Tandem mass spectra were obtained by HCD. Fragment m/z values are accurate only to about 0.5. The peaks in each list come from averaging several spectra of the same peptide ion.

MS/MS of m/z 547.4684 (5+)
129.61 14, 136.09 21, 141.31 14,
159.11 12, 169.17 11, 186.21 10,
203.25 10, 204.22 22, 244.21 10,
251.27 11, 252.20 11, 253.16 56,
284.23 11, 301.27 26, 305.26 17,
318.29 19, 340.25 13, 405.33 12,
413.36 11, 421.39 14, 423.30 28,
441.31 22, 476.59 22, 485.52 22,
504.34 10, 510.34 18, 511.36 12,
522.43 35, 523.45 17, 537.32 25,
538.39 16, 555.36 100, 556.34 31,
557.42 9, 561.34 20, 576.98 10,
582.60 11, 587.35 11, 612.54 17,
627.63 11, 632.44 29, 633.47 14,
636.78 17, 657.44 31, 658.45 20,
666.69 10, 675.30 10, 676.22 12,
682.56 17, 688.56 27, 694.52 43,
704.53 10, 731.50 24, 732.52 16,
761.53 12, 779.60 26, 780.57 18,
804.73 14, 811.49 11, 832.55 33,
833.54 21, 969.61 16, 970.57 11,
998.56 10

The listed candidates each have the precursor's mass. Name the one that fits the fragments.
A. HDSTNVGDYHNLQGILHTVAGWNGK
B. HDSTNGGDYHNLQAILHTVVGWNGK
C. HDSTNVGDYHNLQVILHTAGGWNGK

The answer is HDSTNVGDYHNLQGILHTVAGWNGK, option A.

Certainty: 99%
Interpreted peaks: 555.36 -> b5, 253.16 -> b2, 832.55 -> y8, 556.34 -> b5+i, 632.44 -> y6, 423.30 -> b4-H2O, 301.27 -> y3-NH3, 537.32 -> b5-H2O, 731.50 -> y7, 441.31 -> b4, 485.52 -> y9^2, 204.22 -> y2, 833.54 -> y8+i, 136.09 -> Imm-Y, 561.34 -> y5, 318.29 -> y3, 969.61 -> y9, 804.73 -> y15^2, 633.47 -> y6+i, 340.25 -> b3, 159.11 -> Imm-W, 970.57 -> y9+i, 186.21 -> y2-H2O, 504.34 -> y4